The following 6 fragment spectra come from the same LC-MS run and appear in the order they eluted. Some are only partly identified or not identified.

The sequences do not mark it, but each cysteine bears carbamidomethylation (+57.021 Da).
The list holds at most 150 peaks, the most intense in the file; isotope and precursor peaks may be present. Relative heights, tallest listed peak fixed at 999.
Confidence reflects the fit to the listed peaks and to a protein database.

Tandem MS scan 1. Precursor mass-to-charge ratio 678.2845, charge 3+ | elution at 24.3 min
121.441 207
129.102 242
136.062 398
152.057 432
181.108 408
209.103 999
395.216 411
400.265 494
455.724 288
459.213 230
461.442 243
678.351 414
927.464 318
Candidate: HAYEGSSSGNSS(+79.97)PEYPRK (doubtful) / HAYEGSS(+79.97)SGNSSPEYPRK (doubtful) / HAYEGSSSGNS(+79.97)SPEYPRK (doubtful) / HAYEGSSS(+79.97)GNSSPEYPRK (doubtful)
Localization is not certain.
Neutral mass: 2031.832 Da
Marked peaks for the leading candidate: 400.265 is y3 | 395.216 is y6²⁺ | 209.103 is b2 | 129.102 is y1-H2O | 181.108 is a2

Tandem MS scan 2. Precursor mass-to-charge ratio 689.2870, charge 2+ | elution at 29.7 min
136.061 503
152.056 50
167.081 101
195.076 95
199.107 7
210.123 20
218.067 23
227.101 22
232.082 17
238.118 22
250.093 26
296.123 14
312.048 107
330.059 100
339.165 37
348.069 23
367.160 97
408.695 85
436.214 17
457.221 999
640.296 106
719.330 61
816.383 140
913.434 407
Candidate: AS(+79.97)PEPPGPESSSR (fairly confident)
Intensity explained: 64%
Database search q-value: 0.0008
Organism: Homo sapiens
Neutral mass: 1376.559 Da
Marked peaks: 436.214 is y4 | 719.330 is y7 | 816.383 is y8 | 408.695 is y8²⁺ | 913.434 is y9 | 457.221 is y9²⁺ | 238.118 is b3-H3PO4 | 367.160 is b4-H3PO4 | 640.296 is p-H3PO4²⁺ | 199.107 is internal PE-CO | 227.101 is internal PE

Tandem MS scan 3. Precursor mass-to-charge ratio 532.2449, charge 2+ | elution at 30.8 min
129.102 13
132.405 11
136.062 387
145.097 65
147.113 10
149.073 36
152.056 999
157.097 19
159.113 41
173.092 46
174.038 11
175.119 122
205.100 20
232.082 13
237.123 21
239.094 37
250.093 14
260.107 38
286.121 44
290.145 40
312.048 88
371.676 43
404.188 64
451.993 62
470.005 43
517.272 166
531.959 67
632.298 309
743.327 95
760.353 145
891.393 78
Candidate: no peptide assigned
Neutral mass: 1062.475 Da

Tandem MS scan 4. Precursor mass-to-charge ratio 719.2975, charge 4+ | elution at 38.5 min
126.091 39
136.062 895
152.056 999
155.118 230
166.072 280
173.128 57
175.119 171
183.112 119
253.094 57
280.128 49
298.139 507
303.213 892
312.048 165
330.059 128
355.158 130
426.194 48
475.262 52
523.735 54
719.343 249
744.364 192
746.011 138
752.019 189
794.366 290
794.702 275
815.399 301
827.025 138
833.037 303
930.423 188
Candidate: S(+79.97)LDGAEFSRPASVS(+79.97)ENHDAGPDGDKR (doubtful) / S(+79.97)LDGAEFSRPAS(+79.97)VSENHDAGPDGDKR (doubtful) / S(+79.97)LDGAEFS(+79.97)RPASVSENHDAGPDGDKR (doubtful)
Localization is not certain.
Organism: Homo sapiens
Neutral mass: 2873.161 Da
Marked peaks for the leading candidate: 175.119 is y1 | 303.213 is y2 | 475.262 is y4 | 744.364 is y7 | 815.399 is y8 | 930.423 is y9 | 827.025 is y23³⁺ | 183.112 is b2-H3PO4 | 298.139 is b3-H3PO4 | 355.158 is b4-H3PO4 | 426.194 is b5-H3PO4 | 253.094 is a2

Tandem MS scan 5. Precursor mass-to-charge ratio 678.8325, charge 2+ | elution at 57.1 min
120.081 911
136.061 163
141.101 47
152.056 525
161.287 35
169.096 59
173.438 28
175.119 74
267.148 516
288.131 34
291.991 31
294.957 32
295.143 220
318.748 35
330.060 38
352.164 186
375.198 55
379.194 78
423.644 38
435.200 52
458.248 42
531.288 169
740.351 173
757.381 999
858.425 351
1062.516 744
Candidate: no peptide assigned
Neutral mass: 1355.650 Da

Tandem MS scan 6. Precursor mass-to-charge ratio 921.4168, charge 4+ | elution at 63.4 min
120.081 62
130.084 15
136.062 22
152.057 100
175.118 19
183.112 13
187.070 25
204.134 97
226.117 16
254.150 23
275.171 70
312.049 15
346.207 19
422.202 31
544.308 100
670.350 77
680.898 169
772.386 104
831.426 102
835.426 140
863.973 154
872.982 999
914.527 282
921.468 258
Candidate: EGITGPPADSSKPIGPDDAIDALSSDFTCGS(+79.97)PTAAGK (tentative)
Neutral mass: 3681.638 Da
Marked peaks: 204.134 is y2 | 275.171 is y3 | 346.207 is y4 | 544.308 is y6 | 187.070 is b2 | 130.084 is y1-NH3 | 670.350 is y8-H3PO4 | 120.081 is immonium F

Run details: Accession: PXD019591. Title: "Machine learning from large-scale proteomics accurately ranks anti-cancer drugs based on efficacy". The sample comes from Homo sapiens. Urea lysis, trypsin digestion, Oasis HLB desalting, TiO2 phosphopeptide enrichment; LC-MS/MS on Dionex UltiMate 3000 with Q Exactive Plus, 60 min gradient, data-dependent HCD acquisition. The sample: material: cancer cell line. The sample was digested using trypsin. Instrument used: Q Exactive Plus.